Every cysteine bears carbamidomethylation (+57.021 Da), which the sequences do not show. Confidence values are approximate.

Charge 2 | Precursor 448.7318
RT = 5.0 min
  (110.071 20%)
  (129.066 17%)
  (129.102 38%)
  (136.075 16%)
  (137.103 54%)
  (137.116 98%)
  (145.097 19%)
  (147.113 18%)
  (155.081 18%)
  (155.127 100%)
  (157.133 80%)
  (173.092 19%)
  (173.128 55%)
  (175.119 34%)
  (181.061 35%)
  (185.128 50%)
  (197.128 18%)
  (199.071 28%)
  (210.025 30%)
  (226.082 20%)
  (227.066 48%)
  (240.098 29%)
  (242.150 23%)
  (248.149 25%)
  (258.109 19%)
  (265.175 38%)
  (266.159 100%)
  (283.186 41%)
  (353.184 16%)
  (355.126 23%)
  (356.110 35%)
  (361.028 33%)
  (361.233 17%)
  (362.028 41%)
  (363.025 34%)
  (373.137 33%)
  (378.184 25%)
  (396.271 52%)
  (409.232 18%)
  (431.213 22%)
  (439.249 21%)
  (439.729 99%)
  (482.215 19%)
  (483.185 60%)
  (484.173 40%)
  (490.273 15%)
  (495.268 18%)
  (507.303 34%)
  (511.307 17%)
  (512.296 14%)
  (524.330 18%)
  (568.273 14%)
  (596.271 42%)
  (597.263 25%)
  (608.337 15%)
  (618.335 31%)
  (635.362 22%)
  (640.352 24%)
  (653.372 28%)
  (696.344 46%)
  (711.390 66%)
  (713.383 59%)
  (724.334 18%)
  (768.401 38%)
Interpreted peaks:
ion	m/z
y1 +K(+8)	155.13
y2 +Q	283.19
y3 +L	396.27
y4 +Q	524.33
y5 +E	653.37
y6 +D	768.40
b3 +QDE	373.14
y1-18	137.12
y2-18	265.18
y2-17	266.16
y4-17	507.30
y5-18	635.36
b2-18	226.08
b2-17	227.07
b3-18	355.13
b3-17	356.11
b4-18	483.19
b4-17	484.17
b5-18	596.27
b6-18	724.33
precursor-18^2	439.73
Top hit: QDEQLQK(+8) (99%)
Elemental formula: C30[13C]6H61N9[15N]2O15; Theoretical neutral mass: 895.4491 Da; Explained intensity: 44%; Backbone bonds with an ion: 6 of 6; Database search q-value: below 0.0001; Protein's organism: Homo sapiens; Order not fixed by the main ion series: none

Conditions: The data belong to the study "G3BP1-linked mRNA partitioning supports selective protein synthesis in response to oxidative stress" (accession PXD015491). The analysed material came from Homo sapiens. Cleaved with trypsin. The peptide ions were fragmented by HCD; the mass spectrometer was Orbitrap Fusion Lumos.